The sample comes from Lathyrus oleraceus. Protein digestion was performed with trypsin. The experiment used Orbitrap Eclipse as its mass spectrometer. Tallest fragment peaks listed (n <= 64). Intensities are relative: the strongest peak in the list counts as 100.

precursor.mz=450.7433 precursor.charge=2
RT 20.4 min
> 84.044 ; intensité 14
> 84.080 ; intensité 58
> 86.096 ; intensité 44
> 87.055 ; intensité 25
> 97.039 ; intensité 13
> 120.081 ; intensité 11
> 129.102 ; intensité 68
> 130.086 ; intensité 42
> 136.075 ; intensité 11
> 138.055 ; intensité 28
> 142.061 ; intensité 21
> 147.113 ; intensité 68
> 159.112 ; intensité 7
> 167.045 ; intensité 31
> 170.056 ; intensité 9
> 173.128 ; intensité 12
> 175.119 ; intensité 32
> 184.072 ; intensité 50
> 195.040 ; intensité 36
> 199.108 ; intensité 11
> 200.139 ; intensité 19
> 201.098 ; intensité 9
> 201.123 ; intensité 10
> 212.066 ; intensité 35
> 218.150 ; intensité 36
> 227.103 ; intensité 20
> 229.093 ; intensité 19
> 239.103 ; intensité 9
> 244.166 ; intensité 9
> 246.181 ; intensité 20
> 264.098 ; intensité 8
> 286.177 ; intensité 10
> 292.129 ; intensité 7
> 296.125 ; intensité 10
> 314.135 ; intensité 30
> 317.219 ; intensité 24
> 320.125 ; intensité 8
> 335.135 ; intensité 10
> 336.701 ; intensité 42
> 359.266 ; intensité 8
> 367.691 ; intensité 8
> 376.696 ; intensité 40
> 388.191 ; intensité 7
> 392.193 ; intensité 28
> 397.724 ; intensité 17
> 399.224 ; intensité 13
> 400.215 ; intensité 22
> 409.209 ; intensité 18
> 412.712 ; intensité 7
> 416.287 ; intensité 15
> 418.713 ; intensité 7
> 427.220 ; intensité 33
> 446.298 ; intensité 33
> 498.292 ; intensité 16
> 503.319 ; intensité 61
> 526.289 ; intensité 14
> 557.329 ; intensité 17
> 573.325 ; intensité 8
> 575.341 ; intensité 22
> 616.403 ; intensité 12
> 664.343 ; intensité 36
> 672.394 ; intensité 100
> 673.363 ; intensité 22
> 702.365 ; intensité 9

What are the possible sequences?
NNPESLVK (very high, 99%)

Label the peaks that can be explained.
147.113 y1; 246.181 y2; 359.266 y3; 446.298 y4; 575.341 y5; 672.394 y6; 336.701 y6++; 229.093 b2; 129.102 y1-H2O; 130.086 y1-NH3; 557.329 y5-H2O; 212.066 b2-NH3; 87.055 a1; 201.098 a2; 296.125 PES-H2O internal; 314.135 PES internal; 427.220 PESL internal; 526.289 PESLV internal; 84.044 immonium E-H2O; 84.080 immonium K-NH3; 86.096 immonium L/I

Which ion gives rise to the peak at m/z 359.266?
Identity of m/z 359.266: y3 - the last 3 residues (LVK), charge 1+.

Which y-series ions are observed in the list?
y1, y2, y3, y4, y5 and y6.

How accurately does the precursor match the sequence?
The computed m/z is 450.7429; the error is therefore +0.9 ppm.

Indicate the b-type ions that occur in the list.
b2.